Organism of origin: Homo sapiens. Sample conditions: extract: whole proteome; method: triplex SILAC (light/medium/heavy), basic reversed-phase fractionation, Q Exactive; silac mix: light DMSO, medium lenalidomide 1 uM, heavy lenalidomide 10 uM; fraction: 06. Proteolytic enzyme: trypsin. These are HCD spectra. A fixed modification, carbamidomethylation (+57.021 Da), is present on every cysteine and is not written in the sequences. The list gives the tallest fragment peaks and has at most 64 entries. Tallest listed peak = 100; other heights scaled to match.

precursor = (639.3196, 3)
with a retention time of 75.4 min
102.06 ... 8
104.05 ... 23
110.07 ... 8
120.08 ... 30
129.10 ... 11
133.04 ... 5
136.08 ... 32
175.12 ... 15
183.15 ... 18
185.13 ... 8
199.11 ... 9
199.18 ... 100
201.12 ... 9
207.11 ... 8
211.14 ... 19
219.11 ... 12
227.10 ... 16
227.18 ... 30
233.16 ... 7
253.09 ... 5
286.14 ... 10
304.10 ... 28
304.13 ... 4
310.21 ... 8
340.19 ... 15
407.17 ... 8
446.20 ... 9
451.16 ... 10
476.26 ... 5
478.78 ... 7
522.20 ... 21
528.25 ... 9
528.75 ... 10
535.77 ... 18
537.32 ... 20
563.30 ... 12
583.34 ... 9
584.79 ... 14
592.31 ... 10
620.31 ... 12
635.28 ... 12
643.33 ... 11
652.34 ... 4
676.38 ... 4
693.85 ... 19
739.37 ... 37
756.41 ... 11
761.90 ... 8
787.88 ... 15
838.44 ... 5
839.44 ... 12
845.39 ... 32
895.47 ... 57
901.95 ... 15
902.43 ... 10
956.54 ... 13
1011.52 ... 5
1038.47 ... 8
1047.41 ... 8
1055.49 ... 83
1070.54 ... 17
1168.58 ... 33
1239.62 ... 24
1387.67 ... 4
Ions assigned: 175.12 is y1 +R | 537.32 is y4 +SKF | 652.34 is y5 +D | 739.37 is y6 +S | 838.44 is y7 +V | 895.47 is y8 +G | 1055.49 is y9 +C | 528.25 is y9²⁺ | 1168.58 is y10 +I | 584.79 is y10²⁺ | 1239.62 is y11 +A | 620.31 is y11²⁺ | 693.85 is y12²⁺ +F | 787.88 is y14²⁺ +GM | 845.39 is y15²⁺ +D | 901.95 is y16²⁺ +L | 227.18 is b2 +IL | 1038.47 is y9-NH3 | 199.18 is a2 | 185.13 is AI internal | 219.11 is FA internal | 286.14 is LDG internal | 304.10 is DGM internal | 407.17 is GMFA internal | 451.16 is DGMF internal | 104.05 is M immonium | 120.08 is F immonium | 133.04 is C(cam) immonium | 528.75 is y9²⁺ isotope
Best hit: ILDGMFAICGVSDSKFR
Match probability: 0.99
PTMs: only the fixed ones
Elemental formula: C84H134N22O25S2
Monoisotopic mass: 1914.9332 Da
Mass error: +2.0 ppm
Backbone bonds with an ion: 13 of 16
Protein match: Histidine--tRNA ligase, cytoplasmic (HARS1, P12081)
Residues: 216-232
Order taken from the database: G4-M5, S14-F16